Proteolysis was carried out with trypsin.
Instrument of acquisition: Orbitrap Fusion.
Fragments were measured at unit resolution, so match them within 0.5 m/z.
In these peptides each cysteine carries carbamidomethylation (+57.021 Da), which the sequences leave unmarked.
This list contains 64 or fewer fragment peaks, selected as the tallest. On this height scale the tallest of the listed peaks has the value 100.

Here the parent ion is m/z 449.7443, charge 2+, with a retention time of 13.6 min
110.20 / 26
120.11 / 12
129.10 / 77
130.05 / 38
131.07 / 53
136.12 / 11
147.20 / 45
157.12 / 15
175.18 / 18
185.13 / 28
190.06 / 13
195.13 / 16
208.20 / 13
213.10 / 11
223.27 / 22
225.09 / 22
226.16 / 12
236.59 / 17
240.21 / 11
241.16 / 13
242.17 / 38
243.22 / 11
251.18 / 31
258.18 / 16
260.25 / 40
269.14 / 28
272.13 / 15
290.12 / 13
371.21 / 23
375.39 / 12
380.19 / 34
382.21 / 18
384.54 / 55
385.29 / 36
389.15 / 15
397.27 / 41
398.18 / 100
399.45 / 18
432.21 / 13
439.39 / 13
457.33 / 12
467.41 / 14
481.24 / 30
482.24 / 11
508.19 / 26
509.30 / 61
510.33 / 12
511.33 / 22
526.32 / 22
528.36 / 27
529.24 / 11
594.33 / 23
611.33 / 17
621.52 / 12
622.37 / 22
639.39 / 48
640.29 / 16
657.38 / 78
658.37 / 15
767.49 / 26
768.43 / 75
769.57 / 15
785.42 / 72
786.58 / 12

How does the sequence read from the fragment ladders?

Neutral precursor mass: 897.474 Da, from m/z 449.7443 at charge 2+.

The y-ion series, read from the C-terminus, with a start of 19.018 (water plus a proton):
y1 147.20: +128.18 = K/Q
y2 260.25: +113.05 = L/I
y3 397.27: +137.02 = H
y4 528.36: +131.09 = M
y5 657.38: +129.02 = E
y6 785.42: +128.04 = K/Q
From the end of the y ladder to the whole peptide (MH+): 113.06 = L/I

Starting from a proton (1.007), the b series reads from the N-terminus:
b2 242.17: +241.16 = a gap that may be K/Q + L/I (this step gives no order)
b3 371.21: +129.04 = E
b5 639.39: +268.18 = a gap that may be H + M (this step gives no order)
From the end of the b ladder to the whole peptide (MH+, less water): 241.08 = a gap that may be K/Q + L/I (this step gives no order)

The spectrum is assigned to IQEMHIK, calculated mass 897.474 Da. Telling L from I or K from Q takes more than these masses.

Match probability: 99%
Peak labels:
657.38: y5
129.10: y1-H2O
785.42: y6
639.39: b5
147.20: y1
397.27: y3
260.25: y2
242.17: b2
528.36: y4
110.20: imm H
371.21: b3
225.09: b2-NH3
511.33: y4-NH3
640.29: b5 isotope
658.37: y5 isotope
786.58: y6 isotope
529.24: y4 isotope